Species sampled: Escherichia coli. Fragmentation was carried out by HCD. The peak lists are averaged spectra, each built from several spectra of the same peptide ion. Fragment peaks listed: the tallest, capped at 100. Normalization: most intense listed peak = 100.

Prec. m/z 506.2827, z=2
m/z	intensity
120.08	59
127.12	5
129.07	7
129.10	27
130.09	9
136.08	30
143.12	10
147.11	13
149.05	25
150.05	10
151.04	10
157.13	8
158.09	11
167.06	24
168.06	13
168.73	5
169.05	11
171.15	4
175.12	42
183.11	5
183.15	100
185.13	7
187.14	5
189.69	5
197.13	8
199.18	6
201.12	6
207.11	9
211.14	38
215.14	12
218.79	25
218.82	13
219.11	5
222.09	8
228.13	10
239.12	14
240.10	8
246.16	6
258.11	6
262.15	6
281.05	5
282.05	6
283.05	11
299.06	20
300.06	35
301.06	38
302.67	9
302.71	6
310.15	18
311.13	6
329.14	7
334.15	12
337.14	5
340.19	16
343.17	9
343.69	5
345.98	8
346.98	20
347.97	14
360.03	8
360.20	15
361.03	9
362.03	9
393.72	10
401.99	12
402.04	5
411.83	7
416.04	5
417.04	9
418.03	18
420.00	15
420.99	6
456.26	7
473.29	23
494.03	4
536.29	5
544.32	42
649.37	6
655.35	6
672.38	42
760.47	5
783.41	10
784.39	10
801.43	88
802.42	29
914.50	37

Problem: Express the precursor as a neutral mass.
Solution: 1010.551 Da, the result of (m/z minus 1.00728) times 2.

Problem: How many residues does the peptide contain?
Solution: Residue count: 9.

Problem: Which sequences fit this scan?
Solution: PLEQAINAR - almost certain

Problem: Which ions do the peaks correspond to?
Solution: y1-NH3 (158.09), y1 (175.12), a2 (183.15), b2 (211.14), y2 (246.16), internal EQA-H2O (311.13), internal EQA (329.14), b3 (340.19), y3-NH3 (343.17), y3 (360.20), y4-NH3 (456.26), y4 (473.29), y5 (544.32), y6-NH3 (655.35), y6 (672.38), y7-H2O (783.41), y7-NH3 (784.39), y7 (801.43), y7 isotope (802.42), y8 (914.50)

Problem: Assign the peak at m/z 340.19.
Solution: It is b3 at m/z 340.19: the first 3 residues (PLE), charge 1+.

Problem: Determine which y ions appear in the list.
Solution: y1, y2, y3, y4, y5, y6, y7 and y8.

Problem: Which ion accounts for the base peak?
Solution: The m/z 183.15 peak is a2, meaning the first 2 residues (PL), charge 1+, minus CO.

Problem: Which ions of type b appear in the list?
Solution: b2 and b3.